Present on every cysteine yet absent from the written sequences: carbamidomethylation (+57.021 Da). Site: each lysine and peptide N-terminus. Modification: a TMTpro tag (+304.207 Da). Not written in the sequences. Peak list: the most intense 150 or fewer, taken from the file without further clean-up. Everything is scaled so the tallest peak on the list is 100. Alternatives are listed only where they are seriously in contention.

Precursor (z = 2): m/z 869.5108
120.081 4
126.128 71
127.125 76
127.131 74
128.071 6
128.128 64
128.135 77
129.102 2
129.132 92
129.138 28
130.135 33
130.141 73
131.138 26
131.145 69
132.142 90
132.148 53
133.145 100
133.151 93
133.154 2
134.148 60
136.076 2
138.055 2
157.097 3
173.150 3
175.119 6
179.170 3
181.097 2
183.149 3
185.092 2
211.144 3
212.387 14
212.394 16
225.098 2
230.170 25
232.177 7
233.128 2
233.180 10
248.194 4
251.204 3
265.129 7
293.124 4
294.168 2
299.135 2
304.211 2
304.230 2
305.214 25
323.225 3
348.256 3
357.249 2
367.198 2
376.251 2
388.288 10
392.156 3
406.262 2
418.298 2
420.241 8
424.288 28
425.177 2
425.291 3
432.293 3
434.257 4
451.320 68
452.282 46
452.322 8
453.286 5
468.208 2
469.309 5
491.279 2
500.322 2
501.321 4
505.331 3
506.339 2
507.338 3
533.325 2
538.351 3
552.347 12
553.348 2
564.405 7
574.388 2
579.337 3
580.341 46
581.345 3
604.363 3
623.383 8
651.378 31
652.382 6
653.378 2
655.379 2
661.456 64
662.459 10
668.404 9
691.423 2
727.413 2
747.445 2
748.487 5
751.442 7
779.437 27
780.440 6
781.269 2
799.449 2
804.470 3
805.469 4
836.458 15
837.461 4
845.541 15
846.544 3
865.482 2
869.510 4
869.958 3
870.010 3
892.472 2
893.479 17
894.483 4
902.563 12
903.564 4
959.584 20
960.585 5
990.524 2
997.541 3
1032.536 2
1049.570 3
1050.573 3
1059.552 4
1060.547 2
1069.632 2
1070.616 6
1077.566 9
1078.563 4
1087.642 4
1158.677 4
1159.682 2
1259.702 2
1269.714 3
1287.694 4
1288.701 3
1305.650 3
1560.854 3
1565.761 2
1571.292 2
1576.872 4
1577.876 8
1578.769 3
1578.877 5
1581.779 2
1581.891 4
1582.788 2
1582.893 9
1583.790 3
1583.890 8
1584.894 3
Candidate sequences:
1) FQAQGGPSPLK (confidence 99%)
Elemental formula: C67[13C]14H130N16[15N]4O21 | Theoretical neutral mass: 1737.0070 Da | Mass error: -0.0 ppm | Intensity explained: 84% | Backbone bonds with an ion: 10 of 10 | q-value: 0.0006 | Measured neutral mass: 1737.007 Da
Peak annotations:
m/z 451.320: y1
m/z 564.405: y2
m/z 661.456: y3
m/z 748.487: y4
m/z 845.541: y5
m/z 902.563: y6
m/z 959.584: y7
m/z 1087.642: y8
m/z 1158.677: y9
m/z 452.282: b1
m/z 580.341: b2
m/z 651.378: b3
m/z 779.437: b4
m/z 836.458: b5
m/z 893.479: b6
m/z 990.524: b7
m/z 1077.566: b8
m/z 1287.694: b10
m/z 1069.632: y8-H2O
m/z 1070.616: y8-NH3
m/z 1059.552: b8-H2O
m/z 424.288: a1
m/z 552.347: a2
m/z 623.383: a3
m/z 751.442: a4
m/z 865.482: a6
m/z 1049.570: a8
m/z 1259.702: a10
m/z 869.510: precursor^2+
m/z 157.097: int PS-CO
m/z 183.149: int PL-CO
m/z 185.092: int PS
m/z 211.144: int PL
m/z 299.135: int GGPS
m/z 120.081: immonium F
m/z 305.214: tag ion
m/z 126.128: reporter
m/z 127.125: reporter
m/z 127.131: reporter
m/z 128.128: reporter
m/z 128.135: reporter
m/z 129.132: reporter
m/z 129.138: reporter
m/z 130.135: reporter
m/z 130.141: reporter
m/z 131.138: reporter
m/z 131.145: reporter
m/z 132.142: reporter
m/z 132.148: reporter
m/z 133.145: reporter
m/z 133.151: reporter
m/z 133.154: reporter
m/z 134.148: reporter
m/z 425.291: a1 M+1
m/z 452.322: y1 M+1
m/z 453.286: b1 M+1
m/z 553.348: a2 M+1
m/z 581.345: b2 M+1
m/z 652.382: b3 M+1
m/z 662.459: y3 M+1
m/z 780.440: b4 M+1
m/z 837.461: b5 M+1
m/z 846.544: y5 M+1
m/z 870.010: precursor^2+ M+1
m/z 894.483: b6 M+1
m/z 903.564: y6 M+1
m/z 960.585: y7 M+1
m/z 1050.573: a8 M+1
m/z 1060.547: b8-H2O M+1
m/z 1078.563: b8 M+1
m/z 1159.682: y9 M+1
m/z 1288.701: b10 M+1

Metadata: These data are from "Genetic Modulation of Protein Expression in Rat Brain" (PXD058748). Sample: Rattus norvegicus. The sample: material: whole brain. Enzymatic digestion was performed using trypsin. Spectra from Orbitrap Fusion, fragmentation method HCD.